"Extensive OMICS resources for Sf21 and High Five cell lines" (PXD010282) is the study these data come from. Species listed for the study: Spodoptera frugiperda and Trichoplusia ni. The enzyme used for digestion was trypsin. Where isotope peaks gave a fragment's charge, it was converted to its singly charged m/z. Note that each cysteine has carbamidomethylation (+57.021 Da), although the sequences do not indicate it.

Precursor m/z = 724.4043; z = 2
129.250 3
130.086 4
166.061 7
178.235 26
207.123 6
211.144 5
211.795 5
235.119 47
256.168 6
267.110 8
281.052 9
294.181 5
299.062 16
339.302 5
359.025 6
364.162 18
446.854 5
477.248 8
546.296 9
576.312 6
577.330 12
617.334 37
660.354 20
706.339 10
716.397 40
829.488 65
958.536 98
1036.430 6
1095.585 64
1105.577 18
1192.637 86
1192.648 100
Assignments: 546.296 -> y5+; 617.334 -> y6+; 716.397 -> y7+; 829.488 -> y8+; 958.536 -> y9+; 1095.585 -> y10+; 1192.648 -> y11+; 256.168 -> b3+; 207.123 -> internal-PH-CO; 211.144 -> internal-LP; 235.119 -> internal-PH; 267.110 -> internal-HE; 364.162 -> internal-PHE; 477.248 -> internal-LPHE; 576.312 -> internal-PHELV
Call: AALPHELVAGNVTR (prob. 99%)
Elemental formula: C63H106N20O19
Theoretical neutral mass: 1446.7943 Da
Mass error: -0.2 ppm
Explained intensity: 68%
Backbone bonds with an ion: 7 of 13
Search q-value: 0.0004
Organism: Trichoplusia ni
Peptide ends: one end was not made by the enzyme
Residues the ladder does not order: A1-L3, G10-R14